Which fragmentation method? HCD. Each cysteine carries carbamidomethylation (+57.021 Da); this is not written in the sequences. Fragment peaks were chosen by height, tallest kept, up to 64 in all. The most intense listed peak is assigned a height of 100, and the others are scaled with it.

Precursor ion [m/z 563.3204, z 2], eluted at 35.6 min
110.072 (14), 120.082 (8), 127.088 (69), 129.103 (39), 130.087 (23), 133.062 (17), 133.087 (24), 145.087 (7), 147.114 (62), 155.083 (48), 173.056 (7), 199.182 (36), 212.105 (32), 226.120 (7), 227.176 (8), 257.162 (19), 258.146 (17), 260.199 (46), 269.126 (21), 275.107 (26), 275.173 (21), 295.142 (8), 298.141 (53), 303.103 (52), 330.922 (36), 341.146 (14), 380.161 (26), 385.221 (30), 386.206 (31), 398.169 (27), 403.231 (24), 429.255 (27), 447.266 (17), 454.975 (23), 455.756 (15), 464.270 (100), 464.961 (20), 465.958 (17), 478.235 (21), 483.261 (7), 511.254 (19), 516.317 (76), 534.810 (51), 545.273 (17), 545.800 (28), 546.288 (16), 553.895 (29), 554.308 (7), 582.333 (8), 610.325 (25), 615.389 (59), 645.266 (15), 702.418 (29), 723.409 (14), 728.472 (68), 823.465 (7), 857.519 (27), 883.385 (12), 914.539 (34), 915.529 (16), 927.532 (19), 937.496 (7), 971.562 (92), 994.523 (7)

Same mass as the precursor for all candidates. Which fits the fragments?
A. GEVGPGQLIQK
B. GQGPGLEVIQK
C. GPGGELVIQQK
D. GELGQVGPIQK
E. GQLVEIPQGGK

Which one? C, GPGGELVIQQK.

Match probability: 99%
Labelled peaks:
a2: 127.088
y1-H2O: 129.103
y1-NH3: 130.087
y1: 147.114
b2: 155.083
b3: 212.105
y2-H2O: 257.162
y2-NH3: 258.146
b4: 269.126
y2: 275.173
internal PGGE: 341.146
b5-H2O: 380.161
y3-H2O: 385.221
y3-NH3: 386.206
b5: 398.169
y3: 403.231
a6: 483.261
b6: 511.254
y4: 516.317
y10²⁺: 534.810
b7: 610.325
y5: 615.389
b8: 723.409
y6: 728.472
y7: 857.519
y8: 914.539
y9: 971.562